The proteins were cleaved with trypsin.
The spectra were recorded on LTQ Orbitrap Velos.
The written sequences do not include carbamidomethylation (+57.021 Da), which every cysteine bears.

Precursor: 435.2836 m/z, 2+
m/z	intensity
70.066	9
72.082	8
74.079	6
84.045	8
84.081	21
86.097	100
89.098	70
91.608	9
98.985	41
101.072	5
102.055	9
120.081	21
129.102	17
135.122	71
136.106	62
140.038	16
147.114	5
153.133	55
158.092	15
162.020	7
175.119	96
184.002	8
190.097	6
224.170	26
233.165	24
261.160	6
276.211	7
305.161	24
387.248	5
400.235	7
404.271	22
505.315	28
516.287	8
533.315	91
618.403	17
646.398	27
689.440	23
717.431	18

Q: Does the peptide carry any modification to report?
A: Yes. The peptide carries the following: a heavy SILAC label on R3 and a heavy SILAC label on K7.

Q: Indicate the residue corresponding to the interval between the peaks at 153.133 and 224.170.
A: The step is 71.037; alanine (A) has residue mass 71.037 and matches it.

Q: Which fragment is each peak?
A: 153.133 -> y1 +K[Label:13C(6)], 224.170 -> y2 +A, 533.315 -> b4, 646.398 -> b5 +L, 717.431 -> b6 +A, 135.122 -> y1-H2O, 136.106 -> y1-NH3, 516.287 -> b4-NH3, 102.055 -> a1, 505.315 -> a4, 618.403 -> a5, 689.440 -> a6, 404.271 -> internal-QR[Label:13C(6)]I, 84.045 -> imm. E-H2O, 86.097 -> imm. L/I, 101.072 -> imm. Q

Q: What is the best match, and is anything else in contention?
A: {"EQR[Label:13C(6)]ILAK[Label:13C(6)]": "95%"}

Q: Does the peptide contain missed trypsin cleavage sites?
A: There are none.